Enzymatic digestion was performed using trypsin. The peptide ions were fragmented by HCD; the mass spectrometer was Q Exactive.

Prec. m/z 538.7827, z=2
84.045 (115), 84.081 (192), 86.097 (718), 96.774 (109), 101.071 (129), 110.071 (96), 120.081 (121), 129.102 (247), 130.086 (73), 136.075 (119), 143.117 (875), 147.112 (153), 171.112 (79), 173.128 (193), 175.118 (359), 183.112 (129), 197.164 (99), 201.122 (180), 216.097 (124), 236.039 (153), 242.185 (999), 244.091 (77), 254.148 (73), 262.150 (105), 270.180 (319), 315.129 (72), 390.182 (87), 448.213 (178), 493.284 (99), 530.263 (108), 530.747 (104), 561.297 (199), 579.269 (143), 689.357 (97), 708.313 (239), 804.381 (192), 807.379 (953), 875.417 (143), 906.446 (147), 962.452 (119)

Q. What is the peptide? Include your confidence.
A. (+57.02)-LVVETSTDR (prob. 0.85)

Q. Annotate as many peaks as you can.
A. 175.12 is y1; 579.27 is y5; 708.31 is y6; 807.38 is y7; 906.45 is y8; 171.11 is b1; 270.18 is b2; 143.12 is a1; 242.19 is a2; 530.26 is precursor-NH3^2; 84.05 is immonium E-H2O; 86.10 is immonium L/I